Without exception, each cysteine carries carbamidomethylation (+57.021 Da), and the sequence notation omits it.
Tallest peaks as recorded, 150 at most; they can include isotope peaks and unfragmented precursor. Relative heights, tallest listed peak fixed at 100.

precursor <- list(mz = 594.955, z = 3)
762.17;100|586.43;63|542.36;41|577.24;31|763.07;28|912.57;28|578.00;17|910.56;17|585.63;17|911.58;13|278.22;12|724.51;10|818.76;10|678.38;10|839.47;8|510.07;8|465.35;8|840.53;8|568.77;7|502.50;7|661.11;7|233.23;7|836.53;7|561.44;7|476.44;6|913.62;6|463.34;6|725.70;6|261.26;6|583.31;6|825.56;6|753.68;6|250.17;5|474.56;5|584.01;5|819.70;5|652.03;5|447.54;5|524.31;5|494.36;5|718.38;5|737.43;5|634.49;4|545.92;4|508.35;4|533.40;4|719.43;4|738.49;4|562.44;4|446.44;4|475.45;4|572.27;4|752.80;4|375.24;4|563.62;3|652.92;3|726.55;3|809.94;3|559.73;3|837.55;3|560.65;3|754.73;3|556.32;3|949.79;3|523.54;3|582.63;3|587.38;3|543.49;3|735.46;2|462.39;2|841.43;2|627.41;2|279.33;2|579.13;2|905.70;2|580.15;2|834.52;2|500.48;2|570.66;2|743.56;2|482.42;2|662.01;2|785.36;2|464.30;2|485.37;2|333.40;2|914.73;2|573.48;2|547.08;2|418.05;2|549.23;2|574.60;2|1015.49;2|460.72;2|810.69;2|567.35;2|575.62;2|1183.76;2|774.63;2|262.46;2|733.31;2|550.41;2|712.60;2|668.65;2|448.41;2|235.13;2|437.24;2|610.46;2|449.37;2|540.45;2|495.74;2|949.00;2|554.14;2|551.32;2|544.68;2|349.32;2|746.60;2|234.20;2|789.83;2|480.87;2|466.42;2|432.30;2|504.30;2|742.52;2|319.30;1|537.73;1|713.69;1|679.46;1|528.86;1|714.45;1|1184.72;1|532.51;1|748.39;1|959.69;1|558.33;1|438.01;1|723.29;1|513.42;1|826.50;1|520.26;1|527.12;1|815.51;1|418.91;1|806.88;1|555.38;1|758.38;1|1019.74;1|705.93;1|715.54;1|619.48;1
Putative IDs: {"FLSDHPHLVCEETAK": 0.99}
Formula: C78H119N21O25S; Calculated mass: 1781.8407 Da; Backbone bonds with an ion: 6 of 14; Source protein: Hsp90 co-chaperone Cdc37-like 1 (Cdc37l1, Q9CZP7); Residues: 180-194; Measured neutral mass: 1781.843 Da; Order not fixed by the main ion series: F1-L2, S3-D4, H5-H7, E11-K15
What each peak is: 577.24 (y5) | 737.43 (y6) | 836.53 (y7) | 762.17 (y13^2) | 261.26 (b2) | 463.34 (b4) | 834.52 (b7) | 818.76 (y14^2 or b14^2) | 464.30 (b4+i) | 837.55 (y7+i)

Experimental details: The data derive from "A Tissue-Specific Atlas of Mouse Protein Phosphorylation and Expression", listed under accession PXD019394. Derived from Mus musculus. Digestion of the proteins employed trypsin. Fragment spectra were generated by CID and measured on LTQ Orbitrap. Expect fragment mass errors of up to 0.5 m/z.